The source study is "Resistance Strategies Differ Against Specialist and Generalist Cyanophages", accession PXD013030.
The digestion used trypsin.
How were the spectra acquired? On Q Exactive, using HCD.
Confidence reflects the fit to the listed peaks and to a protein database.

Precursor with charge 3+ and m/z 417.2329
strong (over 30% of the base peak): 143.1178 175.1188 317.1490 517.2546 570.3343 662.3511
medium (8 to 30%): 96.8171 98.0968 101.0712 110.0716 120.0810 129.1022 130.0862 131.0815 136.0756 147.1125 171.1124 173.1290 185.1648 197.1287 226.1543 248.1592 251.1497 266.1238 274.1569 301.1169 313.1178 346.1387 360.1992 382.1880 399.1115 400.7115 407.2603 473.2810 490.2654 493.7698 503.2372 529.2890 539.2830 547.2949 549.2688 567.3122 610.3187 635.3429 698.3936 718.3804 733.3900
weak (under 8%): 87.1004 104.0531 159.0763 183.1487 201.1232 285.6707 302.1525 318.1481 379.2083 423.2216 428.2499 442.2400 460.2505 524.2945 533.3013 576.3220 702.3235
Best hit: [+57.0215]-IMIHQPLGGAR
Reliability: 80%
Alternative assignments: none of these [20%]
Neutral mass: 1248.677 Da
Ion assignments:
y1 +R: 175.1188
y4 +GGA: 360.1992
y5 +L: 473.2810
y6 +P: 570.3343
y6^2+: 285.6707
y7 +Q: 698.3936
b1 +[+57.0215]-I: 171.1124
b2 +M: 302.1525
a1: 143.1178
a2: 274.1569
internal IHQ: 379.2083
internal MIH: 382.1880
immonium Q: 101.0712
immonium M: 104.0531
immonium H: 110.0716